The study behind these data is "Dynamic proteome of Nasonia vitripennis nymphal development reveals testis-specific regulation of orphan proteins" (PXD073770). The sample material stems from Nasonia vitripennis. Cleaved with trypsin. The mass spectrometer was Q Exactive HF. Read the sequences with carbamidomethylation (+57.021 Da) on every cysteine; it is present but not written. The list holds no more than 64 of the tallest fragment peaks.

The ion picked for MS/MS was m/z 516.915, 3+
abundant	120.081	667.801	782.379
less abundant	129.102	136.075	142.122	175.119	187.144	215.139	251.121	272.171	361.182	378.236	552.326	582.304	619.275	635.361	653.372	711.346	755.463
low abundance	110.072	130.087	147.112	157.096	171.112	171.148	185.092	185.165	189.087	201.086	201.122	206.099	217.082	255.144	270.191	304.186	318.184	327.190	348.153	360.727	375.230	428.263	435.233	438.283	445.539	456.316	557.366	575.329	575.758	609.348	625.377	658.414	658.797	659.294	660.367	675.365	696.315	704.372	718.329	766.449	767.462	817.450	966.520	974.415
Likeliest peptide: ITPSYVAFTADGER, carrying a sodium ion in place of a proton (+21.982 Da) at an undetermined site
Match probability: 30%
Competing matches: -
Neutral mass: 1547.723 Da
Assignments: 175.119 [y1+]; 361.182 [y3+]; 575.758 [y10++]; 619.275 [y11++]; 667.801 [y12++]; 445.539 [y12+++]; 718.329 [y13++]; 215.139 [b2+]; 658.797 [y12-H2O++]; 659.294 [y12-NH3++]; 187.144 [a2+]; 348.153 [int. PSY]; 120.081 [F immonium]; 136.075 [Y immonium]